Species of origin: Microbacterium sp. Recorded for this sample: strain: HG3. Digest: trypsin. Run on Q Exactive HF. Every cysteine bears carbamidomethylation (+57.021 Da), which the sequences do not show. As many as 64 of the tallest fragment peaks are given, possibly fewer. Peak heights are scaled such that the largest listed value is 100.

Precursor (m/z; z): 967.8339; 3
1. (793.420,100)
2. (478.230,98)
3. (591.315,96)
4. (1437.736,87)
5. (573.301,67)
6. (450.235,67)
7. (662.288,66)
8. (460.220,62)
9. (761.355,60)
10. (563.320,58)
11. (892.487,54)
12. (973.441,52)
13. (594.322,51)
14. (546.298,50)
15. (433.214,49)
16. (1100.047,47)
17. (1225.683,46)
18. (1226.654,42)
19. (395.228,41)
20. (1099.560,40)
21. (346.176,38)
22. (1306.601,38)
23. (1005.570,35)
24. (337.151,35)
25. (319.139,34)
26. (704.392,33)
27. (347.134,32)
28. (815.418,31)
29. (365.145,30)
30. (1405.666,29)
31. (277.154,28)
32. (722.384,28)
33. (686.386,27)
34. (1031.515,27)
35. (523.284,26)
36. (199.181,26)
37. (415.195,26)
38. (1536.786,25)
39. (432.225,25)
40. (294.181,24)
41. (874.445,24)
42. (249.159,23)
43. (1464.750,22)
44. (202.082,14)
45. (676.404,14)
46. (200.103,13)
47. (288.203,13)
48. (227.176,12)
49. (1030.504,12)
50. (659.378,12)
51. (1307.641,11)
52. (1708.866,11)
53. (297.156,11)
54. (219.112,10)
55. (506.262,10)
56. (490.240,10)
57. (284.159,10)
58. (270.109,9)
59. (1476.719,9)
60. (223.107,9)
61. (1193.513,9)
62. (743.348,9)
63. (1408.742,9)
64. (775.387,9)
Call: GGSYLILPPGHTGDVPDGYLVAQAQTFK
Match confidence: firm
Chemical formula: C133H201N33O40
Calculated monoisotopic mass: 2900.4709 Da
Error: +3.1 ppm
Cleavages seen: 16 of 27
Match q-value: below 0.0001
Observed mass: 2900.480 Da
Explained peaks: 199.181 -> internal LI-28, 200.103 -> internal AQ, 202.082 -> b3, 227.176 -> internal LI, 270.109 -> internal PDG, 277.154 -> y2-17, 294.181 -> y2, 337.151 -> a4, 347.134 -> b4-18, 365.145 -> b4, 395.228 -> y3, 450.235 -> a5, 460.220 -> b5-18, 478.230 -> b5, 490.240 -> internal PPGHT, 506.262 -> y4-17, 523.284 -> y4, 563.320 -> a6, 573.301 -> b6-18, 591.315 -> b6, 594.322 -> y5, 676.404 -> a7, 686.386 -> b7-18, 704.392 -> b7, 722.384 -> y6, 793.420 -> y7, 892.487 -> y8, 1005.570 -> y9, 1099.560 -> y21^2, 1437.736 -> y13, 1464.750 -> b15, 1536.786 -> y14, 1708.866 -> y16